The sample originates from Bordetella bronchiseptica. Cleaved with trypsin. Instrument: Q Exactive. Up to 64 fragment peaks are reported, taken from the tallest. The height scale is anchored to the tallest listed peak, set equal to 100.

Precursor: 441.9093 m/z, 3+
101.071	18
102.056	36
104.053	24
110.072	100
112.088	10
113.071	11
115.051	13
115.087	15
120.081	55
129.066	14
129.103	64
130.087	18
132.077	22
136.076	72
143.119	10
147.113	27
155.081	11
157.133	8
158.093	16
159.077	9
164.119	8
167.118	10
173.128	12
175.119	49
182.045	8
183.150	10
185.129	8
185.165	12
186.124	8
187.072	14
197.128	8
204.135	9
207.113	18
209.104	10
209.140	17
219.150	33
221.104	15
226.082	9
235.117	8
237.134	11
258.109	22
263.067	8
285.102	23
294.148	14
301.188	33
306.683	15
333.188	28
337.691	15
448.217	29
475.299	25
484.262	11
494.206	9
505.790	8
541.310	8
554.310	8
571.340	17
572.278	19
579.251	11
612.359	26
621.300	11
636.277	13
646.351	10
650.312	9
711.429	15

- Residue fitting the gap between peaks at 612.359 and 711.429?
  Taking the difference yields 99.070, in agreement with valine (V), residue mass 99.068.

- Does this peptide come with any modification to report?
  No.

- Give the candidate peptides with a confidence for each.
  NQADALVHATRK, almost certain, 99%

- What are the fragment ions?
  101.071 (imm(Q)), 110.072 (imm(H)), 112.088 (imm(R-17)), 129.103 (y1-18), 130.087 (y1-17), 147.113 (y1), 226.082 (b2-17), 258.109 (int ADA), 306.683 (y5(2+)), 475.299 (y4), 505.790 (y9(2+)), 541.310 (y10(2+)), 612.359 (y5), 711.429 (y6)

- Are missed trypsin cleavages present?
  1, after R11.

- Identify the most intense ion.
  m/z 110.072, ion imm(H), the immonium ion of histidine.

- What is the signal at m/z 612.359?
  Identity of m/z 612.359: y5 - the last 5 residues (HATRK), charge 1+.

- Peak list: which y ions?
  y1, y4, y5, y6, y9 and y10.